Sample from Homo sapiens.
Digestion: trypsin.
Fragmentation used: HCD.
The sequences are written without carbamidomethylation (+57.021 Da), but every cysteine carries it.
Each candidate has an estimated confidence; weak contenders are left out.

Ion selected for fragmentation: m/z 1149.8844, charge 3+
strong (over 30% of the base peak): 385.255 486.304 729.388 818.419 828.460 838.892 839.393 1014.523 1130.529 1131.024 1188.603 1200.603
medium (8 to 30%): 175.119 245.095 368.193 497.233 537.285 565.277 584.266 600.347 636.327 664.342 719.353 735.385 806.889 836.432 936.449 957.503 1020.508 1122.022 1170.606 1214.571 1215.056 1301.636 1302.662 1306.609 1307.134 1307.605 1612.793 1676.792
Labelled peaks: {"y1 +R": 175.119, "y3 +PL": 385.255, "y4 +T": 486.304, "y5 +N": 600.347, "y6 +E": 729.388, "y7 +V": 828.460, "y8 +E": 957.503, "y9 +G": 1014.523, "y10 +W": 1200.603, "y11 +T": 1301.636, "y14 +PMM(+15.99)": 1676.792, "y14^2": 838.892, "y20^2": 1130.529, "y22^2 +PA": 1214.571, "y24^2 +PS": 1306.609, "b6": 565.277, "b7 +V": 664.342, "b8 +A": 735.385, "b9 +T": 836.432, "b11 +PS": 1020.508, "b13 +PA": 1188.603, "y14-CH4SO^2": 806.889, "y20-NH3^2": 1122.022, "b9-H2O": 818.419, "b13-H2O": 1170.606, "a6": 537.285, "PGVN internal": 368.193, "PGVNE internal": 497.233, "PGVNES internal": 584.266, "y14^2 13C": 839.393, "y20^2 13C": 1131.024}
Best hit: VGGFGFVATPSPAPGVNESPMM(+15.99)TWGEVENTPLR (confidence 55%) / VGGFGFVATPSPAPGVNESPM(+15.99)MTWGEVENTPLR (confidence 45%)
Localization is not certain.
Protein's organism: Homo sapiens
Precursor neutral mass: 3446.631 Da